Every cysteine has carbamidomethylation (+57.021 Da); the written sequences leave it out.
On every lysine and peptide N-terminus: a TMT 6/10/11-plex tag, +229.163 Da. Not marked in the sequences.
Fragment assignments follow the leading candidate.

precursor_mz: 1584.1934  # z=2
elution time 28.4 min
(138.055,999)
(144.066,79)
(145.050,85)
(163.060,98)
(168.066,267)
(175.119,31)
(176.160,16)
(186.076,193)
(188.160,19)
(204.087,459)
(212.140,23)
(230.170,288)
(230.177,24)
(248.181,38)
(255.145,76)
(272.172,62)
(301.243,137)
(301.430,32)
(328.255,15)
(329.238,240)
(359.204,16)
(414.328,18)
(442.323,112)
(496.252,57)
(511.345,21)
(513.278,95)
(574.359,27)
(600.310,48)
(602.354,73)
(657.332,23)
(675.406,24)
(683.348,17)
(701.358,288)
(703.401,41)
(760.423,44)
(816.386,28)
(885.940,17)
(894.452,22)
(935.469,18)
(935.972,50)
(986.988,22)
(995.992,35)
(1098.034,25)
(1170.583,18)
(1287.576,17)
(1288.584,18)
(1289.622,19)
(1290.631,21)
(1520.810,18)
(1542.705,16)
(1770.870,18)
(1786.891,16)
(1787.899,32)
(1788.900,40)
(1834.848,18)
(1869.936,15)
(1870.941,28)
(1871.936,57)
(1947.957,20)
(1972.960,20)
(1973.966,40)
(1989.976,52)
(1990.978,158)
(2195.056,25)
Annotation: 175.119 (y1); 272.172 (y2); 359.204 (y3); 513.278 (y5); 600.310 (y6); 701.358 (y7); 816.386 (y8); 329.238 (b1); 442.323 (b2); 602.354 (b3); 703.401 (b4); 760.423 (b5); 255.145 (y2-17); 496.252 (y5-17); 683.348 (y7-18); 301.243 (a1); 414.328 (a2); 574.359 (a3); 675.406 (a4); 138.055 (HexNAc fragment oxonium); 144.066 (HexNAc fragment oxonium); 168.066 (HexNAc-2H2O oxonium); 186.076 (HexNAc-H2O oxonium); 204.087 (HexNAc oxonium); 1786.891 (Y0); 1989.976 (Y1); 230.170 (tag ion); 1787.899 (Y0 13C); 1788.900 (Y0 13C2); 1990.978 (Y1 13C)
Ranked matches:
1. VICTGPN[+1378.4757]DTSPGSPR with an M+2 precursor, probability 90%
Elemental formula: C123[13C]4H210N23[15N]O66S | Theoretical neutral mass: 3164.3639 Da

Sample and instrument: The sample analysed here came from Mus musculus. Experimental condition: run type: fraction series; material: hippocampus; time: 12 months of age; extract: RIPA-insoluble fraction (8 M urea, 2% SDS); tmt mix: wild type and N40K transgenic; fraction: 35. The protease here was trypsin. Instrument = Q Exactive HF; fragmentation = HCD.